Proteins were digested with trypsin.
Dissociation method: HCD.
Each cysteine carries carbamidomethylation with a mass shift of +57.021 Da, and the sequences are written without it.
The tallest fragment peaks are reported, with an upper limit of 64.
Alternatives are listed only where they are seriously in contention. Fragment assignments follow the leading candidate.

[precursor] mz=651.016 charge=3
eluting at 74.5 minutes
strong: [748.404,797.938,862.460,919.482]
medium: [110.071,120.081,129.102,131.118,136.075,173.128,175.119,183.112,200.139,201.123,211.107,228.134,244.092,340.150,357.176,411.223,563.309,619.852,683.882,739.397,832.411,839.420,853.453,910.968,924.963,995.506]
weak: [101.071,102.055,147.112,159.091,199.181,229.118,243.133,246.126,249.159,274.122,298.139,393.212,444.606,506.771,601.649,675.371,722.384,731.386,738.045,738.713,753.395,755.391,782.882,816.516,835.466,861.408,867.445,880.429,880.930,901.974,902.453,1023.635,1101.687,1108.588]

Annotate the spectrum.
175.12 [y1 +R]; 506.77 [y7(2+)]; 563.31 [y8(2+) +L]; 619.85 [y9(2+) +L]; 683.88 [y10(2+) +Q]; 748.40 [y11(2+) +E]; 797.94 [y12(2+) +V]; 862.46 [y13(2+) +E]; 919.48 [y14(2+) +N]; 228.13 [b2 +LN]; 357.18 [b3 +E]; 995.51 [y7-17]; 1108.59 [y8-17]; 675.37 [y10-17(2+)]; 739.40 [y11-18(2+)]; 853.45 [y13-18(2+)]; 910.97 [y14-17(2+)]; 211.11 [b2-17]; 340.15 [b3-17]; 200.14 [a2]; 201.12 [internal EV-28]; 229.12 [internal EV]; 244.09 [internal NE]; 101.07 [immonium Q]; 102.06 [immonium E]; 136.08 [immonium Y]

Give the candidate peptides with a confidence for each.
{"LNEVEQLLYYLQNRR": "99%"}

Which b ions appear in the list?
b2 and b3.

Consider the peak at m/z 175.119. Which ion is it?
The m/z 175.119 peak is y1, meaning the last residue (R), charge 1+.

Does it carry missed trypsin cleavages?
Missed sites: 1, after R14.